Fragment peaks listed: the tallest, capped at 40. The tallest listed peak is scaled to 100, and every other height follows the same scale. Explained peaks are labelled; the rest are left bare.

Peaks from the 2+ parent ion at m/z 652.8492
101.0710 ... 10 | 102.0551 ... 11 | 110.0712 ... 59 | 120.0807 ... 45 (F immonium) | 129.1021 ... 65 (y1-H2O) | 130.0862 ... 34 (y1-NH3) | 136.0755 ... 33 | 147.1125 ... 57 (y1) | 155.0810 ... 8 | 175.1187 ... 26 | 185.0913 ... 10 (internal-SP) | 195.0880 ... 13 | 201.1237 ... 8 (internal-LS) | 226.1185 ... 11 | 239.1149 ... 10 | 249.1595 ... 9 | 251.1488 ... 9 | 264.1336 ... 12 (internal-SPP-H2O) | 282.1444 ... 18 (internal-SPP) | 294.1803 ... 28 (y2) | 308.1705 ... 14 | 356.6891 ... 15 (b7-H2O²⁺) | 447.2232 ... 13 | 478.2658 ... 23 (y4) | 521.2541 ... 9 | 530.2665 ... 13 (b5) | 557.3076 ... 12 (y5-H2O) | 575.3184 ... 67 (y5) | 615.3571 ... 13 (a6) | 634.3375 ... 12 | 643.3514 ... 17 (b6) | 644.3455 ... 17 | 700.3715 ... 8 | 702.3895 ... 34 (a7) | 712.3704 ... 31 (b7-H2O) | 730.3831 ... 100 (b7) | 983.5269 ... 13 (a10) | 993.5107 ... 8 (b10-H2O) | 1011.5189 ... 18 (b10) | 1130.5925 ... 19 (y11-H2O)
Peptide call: RATSNLSPPSFK
Conf.: 0.99
Mods: none
Theoretical neutral mass: 1303.6884 Da
Error: -3.5 ppm
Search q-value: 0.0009
Source protein: Protein SSD1 (SSD1, P24276)
Taxon: Saccharomyces cerevisiae
Neutral mass: 1303.684 Da
Stretches of unproven order: R1-N5, P9-S10

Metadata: The biological source of the sample is Saccharomyces cerevisiae. Sample conditions: material: purified Dot1p protein (gel band). Digestion enzyme: trypsin. Acquired on Q Exactive HF.